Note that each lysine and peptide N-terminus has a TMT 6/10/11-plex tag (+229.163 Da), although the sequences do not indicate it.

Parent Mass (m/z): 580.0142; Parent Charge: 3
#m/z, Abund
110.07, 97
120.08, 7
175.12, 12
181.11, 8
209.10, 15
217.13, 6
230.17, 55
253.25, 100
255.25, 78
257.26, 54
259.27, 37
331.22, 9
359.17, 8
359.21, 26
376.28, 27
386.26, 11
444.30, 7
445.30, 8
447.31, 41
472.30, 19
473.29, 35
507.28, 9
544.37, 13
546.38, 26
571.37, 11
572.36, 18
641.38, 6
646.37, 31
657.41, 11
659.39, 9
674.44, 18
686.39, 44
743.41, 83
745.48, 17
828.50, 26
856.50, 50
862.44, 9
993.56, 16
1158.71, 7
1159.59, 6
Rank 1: EIVDGIHAQVAK
Posterior probability: 99%
Modified residues: only the fixed ones
Monoisotopic mass: 1737.0191 Da
Intensity explained: 60%
Protein: V-type proton ATPase subunit C (KIW84_033144, A0A9D5B3B4)
Protein positions: 122-133
Species: Pisum sativum
Neutral mass: 1737.021 Da
Order not fixed by the main ion series: none
Peak identities: y1 at 376.28 | y2 at 447.31 | y3 at 546.38 | y4 at 674.44 | y5 at 745.48 | b1 at 359.21 | b2 at 472.30 | b3 at 571.37 | b4 at 686.39 | b5 at 743.41 | b6 at 856.50 | b7 at 993.56 | b10 2+ at 646.37 | y4-NH3 at 657.41 | a1 at 331.22 | a2 at 444.30 | a6 at 828.50 | HA-CO internal at 181.11 | HA internal at 209.10 | immonium H at 110.07 | whole tag at 230.17

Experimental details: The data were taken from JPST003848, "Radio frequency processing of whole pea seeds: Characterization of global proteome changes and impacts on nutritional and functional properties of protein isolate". The sample was sourced from Lathyrus oleraceus subsp. oleraceus. The sample: material: seed protein isolate. Proteolysis: trypsin. Source instrument: Q Exactive.